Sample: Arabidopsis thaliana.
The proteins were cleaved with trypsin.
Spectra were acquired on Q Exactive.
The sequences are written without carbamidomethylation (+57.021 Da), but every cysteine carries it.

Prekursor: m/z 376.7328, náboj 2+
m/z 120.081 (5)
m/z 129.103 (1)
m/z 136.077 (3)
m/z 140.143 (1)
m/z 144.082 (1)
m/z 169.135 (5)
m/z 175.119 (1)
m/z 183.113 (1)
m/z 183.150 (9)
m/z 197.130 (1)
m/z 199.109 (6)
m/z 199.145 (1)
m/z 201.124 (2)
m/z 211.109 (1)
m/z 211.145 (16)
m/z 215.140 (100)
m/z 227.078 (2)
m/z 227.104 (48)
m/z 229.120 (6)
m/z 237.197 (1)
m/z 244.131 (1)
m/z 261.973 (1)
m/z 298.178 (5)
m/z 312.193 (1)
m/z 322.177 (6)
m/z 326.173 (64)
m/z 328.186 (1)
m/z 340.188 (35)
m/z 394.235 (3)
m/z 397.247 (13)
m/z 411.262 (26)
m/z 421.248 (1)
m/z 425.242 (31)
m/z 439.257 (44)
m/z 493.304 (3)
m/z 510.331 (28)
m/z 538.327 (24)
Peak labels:
m/z 215.140: y2
m/z 211.145: b2
m/z 340.188: b3
m/z 439.257: b4
m/z 538.327: b5
m/z 197.130: y2-H2O
m/z 322.177: b3-H2O
m/z 421.248: b4-H2O
m/z 183.150: a2
m/z 312.193: a3
m/z 411.262: a4
m/z 510.331: a5
m/z 199.109: internal PE-CO
m/z 199.145: internal VV
m/z 201.124: internal EV-CO
m/z 211.109: internal EV-H2O
m/z 227.104: internal PE
m/z 229.120: internal EV
m/z 326.173: internal PEV
m/z 328.186: internal EVV
m/z 425.242: internal PEVV
Peptide: LPEVVPV (probable, 90%)
Elemental formula: C36H61N7O10
Error: +4.1 ppm
Share of listed intensity explained: 90%
Order not fixed by the main ion series: L1-P2, P6-V7